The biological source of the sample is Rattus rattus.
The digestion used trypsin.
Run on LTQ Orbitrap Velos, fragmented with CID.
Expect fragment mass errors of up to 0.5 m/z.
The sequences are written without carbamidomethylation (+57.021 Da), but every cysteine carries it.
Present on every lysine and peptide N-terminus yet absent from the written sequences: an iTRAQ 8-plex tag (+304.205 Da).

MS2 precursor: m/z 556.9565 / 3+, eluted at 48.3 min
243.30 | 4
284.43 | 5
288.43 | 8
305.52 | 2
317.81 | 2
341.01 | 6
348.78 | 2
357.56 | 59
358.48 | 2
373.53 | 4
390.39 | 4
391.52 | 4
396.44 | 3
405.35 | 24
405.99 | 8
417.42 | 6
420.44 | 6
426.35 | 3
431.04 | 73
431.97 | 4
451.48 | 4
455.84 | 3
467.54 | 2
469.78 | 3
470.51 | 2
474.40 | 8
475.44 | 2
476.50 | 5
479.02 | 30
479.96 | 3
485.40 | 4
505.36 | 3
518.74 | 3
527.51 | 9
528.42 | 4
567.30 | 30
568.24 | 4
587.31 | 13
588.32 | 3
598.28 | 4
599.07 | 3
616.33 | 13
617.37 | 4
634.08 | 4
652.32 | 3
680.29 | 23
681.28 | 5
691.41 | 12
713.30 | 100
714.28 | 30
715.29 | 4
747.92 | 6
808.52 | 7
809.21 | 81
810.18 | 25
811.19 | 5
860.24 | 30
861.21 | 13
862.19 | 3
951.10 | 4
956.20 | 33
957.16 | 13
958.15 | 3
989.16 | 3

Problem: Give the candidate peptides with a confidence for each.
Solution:
1) DM[Oxidation]LEFPAQELR (confidence 0.99)

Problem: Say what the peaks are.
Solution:
713.30: y6+
809.21: b4+
431.04: y7++
357.56: y6++
956.20: b5+
479.02: b5++
567.30: b2+
714.28: y6+ isotope
860.24: y7+
810.18: b4+ isotope
405.35: b4++
680.29: b3+
616.33: y5+
861.21: y7+ isotope
957.16: b5+ isotope
691.41: b9++
527.51: b6++
288.43: y2+
681.28: b3+ isotope
568.24: b2+ isotope
617.37: y5+ isotope
652.32: a3+

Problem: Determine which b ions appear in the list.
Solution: b2, b3, b4, b5, b6 and b9.

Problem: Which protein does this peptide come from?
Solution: Transcription elongation factor SPT5 (Supt5h, A0A8I5ZR84, Rattus norvegicus), residues 458 to 468.